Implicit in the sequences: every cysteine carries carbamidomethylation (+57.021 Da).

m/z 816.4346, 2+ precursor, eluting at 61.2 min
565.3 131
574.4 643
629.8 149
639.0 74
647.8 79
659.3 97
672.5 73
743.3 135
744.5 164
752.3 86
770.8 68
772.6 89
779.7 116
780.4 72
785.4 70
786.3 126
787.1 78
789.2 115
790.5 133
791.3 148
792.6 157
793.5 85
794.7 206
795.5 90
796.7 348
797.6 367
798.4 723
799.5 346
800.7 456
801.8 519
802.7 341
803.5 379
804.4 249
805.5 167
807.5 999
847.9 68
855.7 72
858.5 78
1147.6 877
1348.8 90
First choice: ELLEPGCSVLLHHK
Confidence: highly likely
Error: +2.8 ppm; Matched intensity: 32%; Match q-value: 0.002; Source protein: 26S proteasome regulatory subunit 4 homolog (RPT2, P40327); Organism: Saccharomyces cerevisiae; Order taken from the database: P5-H12, H13-K14
Assigned peaks:
y_10+ 1147.6
y_10++ 574.4
y_11++ +E 639.0
y_13++ +LL 752.3
b_12+ 1348.8
a_8+ 858.5
y_10-H2O++ or b_5-NH3+ 565.3
p-H2O++ 807.5

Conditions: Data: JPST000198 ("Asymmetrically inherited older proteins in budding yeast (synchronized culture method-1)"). Material from Saccharomyces cerevisiae was analysed. The sample: material: daughter cells; treatment: alpha-factor synchronization; time: one cell cycle after G1 release; fraction: fraction 13. Protease: trypsin. The mass spectrometer used for acquisition was LTQ Orbitrap. Low-resolution MS/MS; allow 0.5 m/z on fragment masses.